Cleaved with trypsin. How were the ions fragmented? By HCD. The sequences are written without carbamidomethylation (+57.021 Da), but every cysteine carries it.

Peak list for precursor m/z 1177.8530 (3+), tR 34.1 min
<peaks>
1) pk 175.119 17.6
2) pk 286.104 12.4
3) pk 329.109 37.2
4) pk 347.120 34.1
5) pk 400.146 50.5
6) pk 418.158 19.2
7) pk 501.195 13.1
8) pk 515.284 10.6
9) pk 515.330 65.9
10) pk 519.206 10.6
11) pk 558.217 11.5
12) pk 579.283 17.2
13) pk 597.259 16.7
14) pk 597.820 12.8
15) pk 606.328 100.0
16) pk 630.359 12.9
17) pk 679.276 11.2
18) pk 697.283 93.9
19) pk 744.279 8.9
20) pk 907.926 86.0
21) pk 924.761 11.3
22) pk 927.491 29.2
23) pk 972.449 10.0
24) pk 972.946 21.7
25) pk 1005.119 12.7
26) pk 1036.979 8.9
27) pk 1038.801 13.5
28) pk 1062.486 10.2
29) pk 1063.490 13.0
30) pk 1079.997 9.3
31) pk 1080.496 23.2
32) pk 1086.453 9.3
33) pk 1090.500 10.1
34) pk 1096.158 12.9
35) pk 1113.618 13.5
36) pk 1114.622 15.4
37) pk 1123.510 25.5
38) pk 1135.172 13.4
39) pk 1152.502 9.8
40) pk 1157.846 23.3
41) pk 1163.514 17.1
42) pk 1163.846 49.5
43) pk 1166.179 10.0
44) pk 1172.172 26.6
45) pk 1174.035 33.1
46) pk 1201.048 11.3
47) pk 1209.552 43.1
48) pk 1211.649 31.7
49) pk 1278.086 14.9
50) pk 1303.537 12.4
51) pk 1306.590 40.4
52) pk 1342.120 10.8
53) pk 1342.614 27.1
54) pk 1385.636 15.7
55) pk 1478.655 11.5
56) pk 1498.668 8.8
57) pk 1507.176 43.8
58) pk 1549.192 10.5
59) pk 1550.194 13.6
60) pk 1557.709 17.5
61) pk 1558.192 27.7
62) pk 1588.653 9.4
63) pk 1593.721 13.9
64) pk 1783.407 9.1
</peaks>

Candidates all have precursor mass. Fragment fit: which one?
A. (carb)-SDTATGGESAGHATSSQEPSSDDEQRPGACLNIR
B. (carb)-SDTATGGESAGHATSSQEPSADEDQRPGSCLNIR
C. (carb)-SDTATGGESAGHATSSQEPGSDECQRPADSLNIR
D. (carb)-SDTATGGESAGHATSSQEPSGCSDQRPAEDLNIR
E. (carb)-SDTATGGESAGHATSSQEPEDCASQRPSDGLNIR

(carb)-SDTATGGESAGHATSSQEPSGCSDQRPAEDLNIR (D). Totals of matched b and y ions: 19 for A, 19 for B, 19 for C, 23 for D and 19 for E.

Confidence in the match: 99%
Labelled peaks: y1 (175.119) | b3-H2O (329.109) | b3 (347.120) | b4-H2O (400.146) | b4 (418.158) | b5-H2O (501.195) | y4 (515.330) | b5 (519.206) | b6-H2O (558.217) | y10-NH3 2+ (597.820) | y10 2+ (606.328) | y5 (630.359) | b8-H2O (744.279) | y16 2+ (907.926) | y8 (927.491) | y17 2+ (972.449) | y17 2+ isotope (972.946) | y19 2+ (1079.997) | y19 2+ isotope (1080.496) | y32 3+ (1096.158) | y20 2+ (1123.510) | prec-NH3 3+ (1172.172) | y21 2+ (1174.035) | y22-NH3 2+ (1201.048) | y22 2+ (1209.552) | y10 (1211.649) | y23 2+ (1278.086) | y24 2+ (1306.590) | y25 2+ (1342.120) | y25 2+ isotope (1342.614) | y26 2+ (1385.636) | y28 2+ (1478.655) | y29-NH3 2+ (1498.668) | y29 2+ (1507.176) | y30-NH3 2+ (1549.192) | y30 2+ (1557.709) | b17 (1588.653)